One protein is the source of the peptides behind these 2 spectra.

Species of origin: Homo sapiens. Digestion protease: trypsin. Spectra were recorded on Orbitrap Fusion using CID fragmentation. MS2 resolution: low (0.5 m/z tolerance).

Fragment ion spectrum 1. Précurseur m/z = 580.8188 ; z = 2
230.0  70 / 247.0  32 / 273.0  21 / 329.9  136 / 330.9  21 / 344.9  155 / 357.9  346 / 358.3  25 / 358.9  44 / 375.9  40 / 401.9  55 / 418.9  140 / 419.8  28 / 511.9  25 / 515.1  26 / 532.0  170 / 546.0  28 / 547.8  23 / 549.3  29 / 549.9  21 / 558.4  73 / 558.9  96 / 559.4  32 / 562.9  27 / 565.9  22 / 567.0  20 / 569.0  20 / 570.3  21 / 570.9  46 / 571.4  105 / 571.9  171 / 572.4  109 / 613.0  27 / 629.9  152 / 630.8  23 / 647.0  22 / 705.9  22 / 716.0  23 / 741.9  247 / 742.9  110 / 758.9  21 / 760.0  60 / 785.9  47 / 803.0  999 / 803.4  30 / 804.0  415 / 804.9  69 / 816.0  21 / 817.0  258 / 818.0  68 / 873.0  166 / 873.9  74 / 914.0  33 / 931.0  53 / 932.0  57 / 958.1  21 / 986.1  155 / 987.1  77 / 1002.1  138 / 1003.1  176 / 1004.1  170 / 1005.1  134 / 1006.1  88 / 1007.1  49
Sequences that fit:
#1 [TMT6plex]-QPGTEMLR 0.90
Assignments: y7 (803.0); b1 (357.9); b5 (741.9); b6 (873.0); b7 (986.1); y3 (418.9); a1 (329.9); b5 M+1 (742.9); parent-H2O 2+ (571.4); b7 M+1 (987.1); b6 M+1 (873.9); y3 M+1 (419.8); b4 (613.0); b3 (511.9); y4 (547.8); y6 (705.9)

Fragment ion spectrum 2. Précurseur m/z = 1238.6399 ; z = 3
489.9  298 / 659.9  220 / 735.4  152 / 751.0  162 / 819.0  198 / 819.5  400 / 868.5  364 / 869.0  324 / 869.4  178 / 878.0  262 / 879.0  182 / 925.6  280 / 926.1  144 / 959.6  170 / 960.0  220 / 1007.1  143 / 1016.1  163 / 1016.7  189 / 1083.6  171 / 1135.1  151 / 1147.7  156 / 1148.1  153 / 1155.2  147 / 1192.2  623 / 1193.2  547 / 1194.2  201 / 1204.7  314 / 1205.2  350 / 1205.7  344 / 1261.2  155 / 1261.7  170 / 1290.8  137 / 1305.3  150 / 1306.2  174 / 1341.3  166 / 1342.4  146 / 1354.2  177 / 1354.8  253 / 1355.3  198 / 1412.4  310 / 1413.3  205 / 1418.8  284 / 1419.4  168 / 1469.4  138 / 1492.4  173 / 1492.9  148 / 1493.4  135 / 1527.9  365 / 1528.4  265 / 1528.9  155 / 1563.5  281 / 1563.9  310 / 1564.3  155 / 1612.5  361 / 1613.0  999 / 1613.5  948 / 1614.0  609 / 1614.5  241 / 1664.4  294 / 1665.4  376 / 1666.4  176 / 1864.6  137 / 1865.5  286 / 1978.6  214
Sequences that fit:
#1 [TMT6plex]-VHWVYQLGEAGPAVLSIDEDIGEQFAAVSLDR 0.99
Assignments: b28 2+ (1613.0); y11 (1192.2); y11 M+1 (1193.2); b13 2+ (819.5); y15 M+1 (1665.4); b26 2+ (1527.9); b14 2+ (868.5); b20 2+ (1205.2); b10 (1412.4); y4 (489.9); y15 (1664.4); b24 2+ (1418.8); b27 2+ (1563.5); b15 2+ (925.6); y8 (878.0); b23 2+ (1354.8); y6 (659.9); b10 M+1 (1413.3); y8 M+1 (879.0); b25 2+ (1492.4); b21 2+ (1261.7); b9 (1341.3); b17-H2O 2+ (1016.1); b4 (751.0); b19 2+ (1147.7); b11 2+ (735.4); y10 (1135.1); y12 (1305.3); b7 (1155.2); b9 M+1 (1342.4); b11 (1469.4); y17 (1864.6)

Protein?
Laminin subunit alpha-5 (LAMA5, O15230).